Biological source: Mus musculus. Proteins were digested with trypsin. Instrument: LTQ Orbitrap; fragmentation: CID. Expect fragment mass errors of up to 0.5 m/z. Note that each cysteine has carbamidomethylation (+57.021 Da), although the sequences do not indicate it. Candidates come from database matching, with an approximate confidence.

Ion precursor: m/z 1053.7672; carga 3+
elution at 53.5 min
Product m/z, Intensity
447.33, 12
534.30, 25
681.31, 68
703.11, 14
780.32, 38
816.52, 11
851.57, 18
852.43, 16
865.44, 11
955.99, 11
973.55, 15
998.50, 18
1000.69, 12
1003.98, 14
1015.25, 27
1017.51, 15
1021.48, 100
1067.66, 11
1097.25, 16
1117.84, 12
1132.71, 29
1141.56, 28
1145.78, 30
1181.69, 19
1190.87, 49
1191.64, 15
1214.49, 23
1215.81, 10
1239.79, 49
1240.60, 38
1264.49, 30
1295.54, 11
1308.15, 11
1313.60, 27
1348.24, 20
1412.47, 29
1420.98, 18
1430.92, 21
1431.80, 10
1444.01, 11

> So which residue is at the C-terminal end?
Arginine [R].

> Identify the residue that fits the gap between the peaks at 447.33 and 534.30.
gap=86.97; residue=serine (S); residue mass=87.03

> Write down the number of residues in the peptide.
It has 26 residues.

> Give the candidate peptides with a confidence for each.
WCHIVRDS[Phospho]DS[Phospho]LAESEFESAVFSQGSR - 0.85; alternatively WCHIVRDS[Phospho]DSLAES[Phospho]EFESAVFSQGSR - 0.05

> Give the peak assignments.
y4	447.33
y5	534.30
y6	681.31
y7 or y14++	780.32
y8	851.57
b13++	865.44
y17++	955.99
b15++	973.55
parent-H3PO4+++	1021.48
y10	1067.66
y19++	1097.25
b19-H3PO4++	1141.56
b19-H2O++	1181.69
b19++ or b20-H3PO4++	1190.87
y11	1214.49
b20++	1239.79
b21-H3PO4++	1264.49
b22-H3PO4++	1308.15
b21++	1313.60
b22-H2O++	1348.24
b23++	1420.98
b25-H3PO4++	1444.01

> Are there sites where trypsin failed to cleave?
1: after R6.